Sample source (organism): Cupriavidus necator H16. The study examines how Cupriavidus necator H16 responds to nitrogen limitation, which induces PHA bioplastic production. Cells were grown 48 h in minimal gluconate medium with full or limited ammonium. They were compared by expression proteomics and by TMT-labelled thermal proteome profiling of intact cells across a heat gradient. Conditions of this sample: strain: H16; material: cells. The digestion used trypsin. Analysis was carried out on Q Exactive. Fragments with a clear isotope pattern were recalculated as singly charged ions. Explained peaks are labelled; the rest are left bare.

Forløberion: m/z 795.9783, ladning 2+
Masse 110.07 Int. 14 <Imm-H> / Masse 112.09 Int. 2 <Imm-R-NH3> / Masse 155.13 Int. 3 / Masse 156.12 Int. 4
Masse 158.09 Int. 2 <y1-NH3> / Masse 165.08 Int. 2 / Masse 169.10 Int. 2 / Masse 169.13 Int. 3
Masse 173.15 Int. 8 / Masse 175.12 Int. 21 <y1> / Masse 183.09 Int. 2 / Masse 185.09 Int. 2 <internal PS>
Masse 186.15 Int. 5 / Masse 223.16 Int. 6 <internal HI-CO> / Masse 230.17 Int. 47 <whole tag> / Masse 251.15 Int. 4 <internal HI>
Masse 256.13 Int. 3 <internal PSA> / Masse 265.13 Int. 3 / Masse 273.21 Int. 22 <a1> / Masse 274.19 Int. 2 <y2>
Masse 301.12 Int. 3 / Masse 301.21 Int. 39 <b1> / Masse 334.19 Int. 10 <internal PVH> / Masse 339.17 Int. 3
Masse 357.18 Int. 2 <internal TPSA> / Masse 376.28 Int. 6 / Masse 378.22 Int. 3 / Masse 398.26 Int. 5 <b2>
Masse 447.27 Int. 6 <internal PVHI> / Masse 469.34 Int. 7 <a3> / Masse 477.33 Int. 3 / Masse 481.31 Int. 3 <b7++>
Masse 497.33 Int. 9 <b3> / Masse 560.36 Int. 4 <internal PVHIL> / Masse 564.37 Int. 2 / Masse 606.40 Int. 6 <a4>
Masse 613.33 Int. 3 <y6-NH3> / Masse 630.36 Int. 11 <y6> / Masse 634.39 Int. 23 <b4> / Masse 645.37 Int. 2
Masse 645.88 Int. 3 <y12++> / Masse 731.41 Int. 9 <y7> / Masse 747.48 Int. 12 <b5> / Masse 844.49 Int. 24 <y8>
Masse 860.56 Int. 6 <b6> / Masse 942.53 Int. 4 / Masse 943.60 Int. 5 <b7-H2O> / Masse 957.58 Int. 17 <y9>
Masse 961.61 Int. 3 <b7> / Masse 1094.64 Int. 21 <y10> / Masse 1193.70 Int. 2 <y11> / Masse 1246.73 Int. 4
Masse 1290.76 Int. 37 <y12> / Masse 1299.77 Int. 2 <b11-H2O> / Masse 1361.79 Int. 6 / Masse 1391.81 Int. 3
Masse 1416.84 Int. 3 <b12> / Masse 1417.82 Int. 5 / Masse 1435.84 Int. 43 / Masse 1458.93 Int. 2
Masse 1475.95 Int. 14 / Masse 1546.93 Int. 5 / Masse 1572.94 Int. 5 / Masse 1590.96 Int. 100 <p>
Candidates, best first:
#1 (+229.16)-APVHILTPSATVR (near certain, 99%)
Modified residues: a TMT 6/10/11-plex tag on the N-terminus
Formula: C69[13C]4H124N19[15N]O19
Matched intensity: 77%
Bond coverage: 9 of 12
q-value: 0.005
Source protein: Malic enzyme (NAD-binding) (maeA, Q0K6Z3)
Organism: Cupriavidus necator